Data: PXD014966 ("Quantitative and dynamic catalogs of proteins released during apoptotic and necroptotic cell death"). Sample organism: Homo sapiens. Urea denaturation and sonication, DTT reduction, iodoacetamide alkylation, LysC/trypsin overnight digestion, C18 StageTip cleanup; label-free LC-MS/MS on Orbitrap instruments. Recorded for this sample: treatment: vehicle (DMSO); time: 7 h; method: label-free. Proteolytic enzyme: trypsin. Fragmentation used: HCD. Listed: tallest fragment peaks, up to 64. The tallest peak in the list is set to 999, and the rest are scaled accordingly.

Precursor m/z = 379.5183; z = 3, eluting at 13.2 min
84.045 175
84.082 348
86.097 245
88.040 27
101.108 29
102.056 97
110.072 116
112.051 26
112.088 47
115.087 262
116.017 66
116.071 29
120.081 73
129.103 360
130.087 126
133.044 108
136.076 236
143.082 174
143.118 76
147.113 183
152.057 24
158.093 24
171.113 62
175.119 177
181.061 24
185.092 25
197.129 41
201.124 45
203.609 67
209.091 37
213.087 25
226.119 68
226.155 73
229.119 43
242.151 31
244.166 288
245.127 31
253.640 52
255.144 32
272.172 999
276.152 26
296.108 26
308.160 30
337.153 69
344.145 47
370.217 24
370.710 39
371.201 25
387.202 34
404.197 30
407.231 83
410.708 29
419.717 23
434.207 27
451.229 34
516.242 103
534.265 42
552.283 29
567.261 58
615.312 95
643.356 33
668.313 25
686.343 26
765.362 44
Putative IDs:
#1 ENKPTC[Carbamidomethyl]YPK | 0.99
Formula: C49H77N13O16S; Calculated mass: 1135.5332 Da; Precursor mass error: -0.1 ppm; Share of listed intensity explained: 40%; Cleavages seen: 6 of 8; Source protein: Ubiquitin carboxyl-terminal hydrolase 8 (USP8, P40818); Protein's organism: Homo sapiens; Order not shown by the fragments: E1-K3
Ion assignments: 84.045 E-H2O immonium; 84.082 K-NH3 immonium; 101.108 K immonium; 102.056 a1; 129.103 y1-H2O; 130.087 y1-NH3; 133.044 C(cam) immonium; 136.076 Y immonium; 147.113 y1; 226.119 b4-H2O(2+); 226.155 y2-H2O; 244.166 y2; 407.231 y3; 451.229 b4-H2O; 552.283 b5-H2O; 567.261 y4; 668.313 y5; 765.362 y6